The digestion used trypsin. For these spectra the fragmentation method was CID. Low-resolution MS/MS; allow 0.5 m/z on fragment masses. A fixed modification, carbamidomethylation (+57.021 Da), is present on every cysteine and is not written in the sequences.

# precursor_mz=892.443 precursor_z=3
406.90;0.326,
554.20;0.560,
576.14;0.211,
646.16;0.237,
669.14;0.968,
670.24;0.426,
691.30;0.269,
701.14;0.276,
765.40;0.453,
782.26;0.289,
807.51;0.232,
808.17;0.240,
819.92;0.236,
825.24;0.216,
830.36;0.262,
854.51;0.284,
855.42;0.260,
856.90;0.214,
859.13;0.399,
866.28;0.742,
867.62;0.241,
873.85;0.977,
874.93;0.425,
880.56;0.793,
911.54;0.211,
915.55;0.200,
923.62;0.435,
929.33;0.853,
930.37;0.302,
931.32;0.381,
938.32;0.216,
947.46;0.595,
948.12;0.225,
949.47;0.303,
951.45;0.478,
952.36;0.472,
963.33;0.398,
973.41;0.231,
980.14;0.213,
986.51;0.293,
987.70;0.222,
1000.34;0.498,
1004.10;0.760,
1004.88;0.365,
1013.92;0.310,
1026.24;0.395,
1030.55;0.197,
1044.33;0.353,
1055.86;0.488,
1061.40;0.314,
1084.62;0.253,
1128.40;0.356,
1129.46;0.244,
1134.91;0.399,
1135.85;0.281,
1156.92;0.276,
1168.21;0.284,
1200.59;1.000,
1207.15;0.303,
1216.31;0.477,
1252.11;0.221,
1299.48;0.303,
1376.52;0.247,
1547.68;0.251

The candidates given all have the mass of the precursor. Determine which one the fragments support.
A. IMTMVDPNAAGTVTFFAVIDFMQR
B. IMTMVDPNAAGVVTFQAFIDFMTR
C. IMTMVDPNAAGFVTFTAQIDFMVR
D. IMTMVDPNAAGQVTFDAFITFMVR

B, IMTMVDPNAAGVVTFQAFIDFMTR. Matched b and y fragment ions: 5 for A, 16 for B, 5 for C and 5 for D.

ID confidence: 99%
Labelled peaks:
- y4, 554.20
- y5, 669.14
- y6, 782.26
- y7, 929.33
- y8, 1000.34
- y9, 1128.40
- y11, 1376.52
- y22++, 1216.31
- b5, 576.14
- b6, 691.30
- b9, 973.41
- b10, 1044.33
- b13, 1299.48
- b14++, 701.14
- b15, 1547.68
- b17++, 873.85
- b18++, 947.46
- b19++, 1004.10
- b20++, 1061.40
- b21++, 1134.91
- b22++, 1200.59
- y14-H2O++, 807.51
- b15-H2O++, 765.40
- b18-H2O++, 938.32
- y21-NH3++ or y21-H2O++, 1156.92
- y5 iso1, 670.24
- y7 iso1, 930.37
- y9 iso1, 1129.46